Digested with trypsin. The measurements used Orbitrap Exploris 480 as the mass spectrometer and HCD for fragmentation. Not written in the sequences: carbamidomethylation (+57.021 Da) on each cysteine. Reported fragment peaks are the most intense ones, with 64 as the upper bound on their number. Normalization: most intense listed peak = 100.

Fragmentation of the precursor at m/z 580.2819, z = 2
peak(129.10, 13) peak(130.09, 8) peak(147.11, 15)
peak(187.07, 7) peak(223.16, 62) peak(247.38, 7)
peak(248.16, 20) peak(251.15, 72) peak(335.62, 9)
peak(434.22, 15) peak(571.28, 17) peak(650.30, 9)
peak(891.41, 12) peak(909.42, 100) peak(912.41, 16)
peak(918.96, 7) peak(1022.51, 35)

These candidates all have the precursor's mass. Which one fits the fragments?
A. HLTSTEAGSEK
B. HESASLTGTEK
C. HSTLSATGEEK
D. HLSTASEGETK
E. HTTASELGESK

HLSTASEGETK, choice D. Matched b and y ions by option: 4 for A, 3 for B, 2 for C, 8 for D and 2 for E.

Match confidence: 99%
Annotation: y1 (147.11), y2 (248.16), y4 (434.22), y6 (650.30), y9 (909.42), y10 (1022.51), b2 (251.15), b9 (912.41), y1-18 (129.10), y1-17 (130.09), y9-18 (891.41), a2 (223.16), p-18(2+) (571.28)